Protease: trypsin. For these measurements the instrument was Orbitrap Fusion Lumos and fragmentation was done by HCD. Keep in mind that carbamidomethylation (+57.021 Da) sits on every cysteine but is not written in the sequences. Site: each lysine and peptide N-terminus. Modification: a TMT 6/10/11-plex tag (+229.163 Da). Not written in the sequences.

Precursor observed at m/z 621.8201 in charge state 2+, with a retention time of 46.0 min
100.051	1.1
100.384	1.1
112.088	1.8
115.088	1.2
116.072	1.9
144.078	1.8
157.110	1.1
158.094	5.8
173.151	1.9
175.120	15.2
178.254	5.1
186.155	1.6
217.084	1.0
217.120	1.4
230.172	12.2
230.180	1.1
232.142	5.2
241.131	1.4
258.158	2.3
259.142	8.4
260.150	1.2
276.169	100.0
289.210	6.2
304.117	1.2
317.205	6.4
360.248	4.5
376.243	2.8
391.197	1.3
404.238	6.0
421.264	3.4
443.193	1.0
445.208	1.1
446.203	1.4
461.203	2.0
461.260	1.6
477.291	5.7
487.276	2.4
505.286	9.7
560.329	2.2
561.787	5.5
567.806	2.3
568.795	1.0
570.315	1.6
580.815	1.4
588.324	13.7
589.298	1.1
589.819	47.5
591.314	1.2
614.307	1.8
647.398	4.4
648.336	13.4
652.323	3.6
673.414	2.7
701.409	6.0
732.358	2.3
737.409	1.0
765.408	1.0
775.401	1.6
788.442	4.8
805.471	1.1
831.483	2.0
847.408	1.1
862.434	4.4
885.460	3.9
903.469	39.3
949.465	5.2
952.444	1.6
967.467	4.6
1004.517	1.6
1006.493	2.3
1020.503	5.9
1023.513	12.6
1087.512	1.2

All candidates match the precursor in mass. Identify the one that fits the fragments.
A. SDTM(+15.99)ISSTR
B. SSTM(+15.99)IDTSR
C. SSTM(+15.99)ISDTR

C
How many b and y ions does each candidate match? 4 for A, 7 for B and 10 for C.

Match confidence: 99%
Ion assignments: y1 at 175.120, y2 at 276.169, y3 at 391.197, y5 at 591.314, b1 at 317.205, b2 at 404.238, b3 at 505.286, b4 at 652.323, b5 at 765.408, b7 at 967.467, y1-H2O at 157.110, y1-NH3 at 158.094, y2-H2O at 258.158, y2-NH3 at 259.142, y4-NH3 at 461.203, y7-CH4SO at 775.401, y8-CH4SO at 862.434, b3-H2O at 487.276, b4-CH4SO at 588.324, b5-CH4SO at 701.409, b6-CH4SO at 788.442, b7-CH4SO at 903.469, b7-H2O at 949.465, b8-CH4SO at 1004.517, a1 at 289.210, a2 at 376.243, a3 at 477.291, a5 at 737.409, p-CH4SO^2+ at 589.819, internal DT at 217.084, internal SDT at 304.117, imm(R-NH3) at 112.088, cleaved tag at 230.172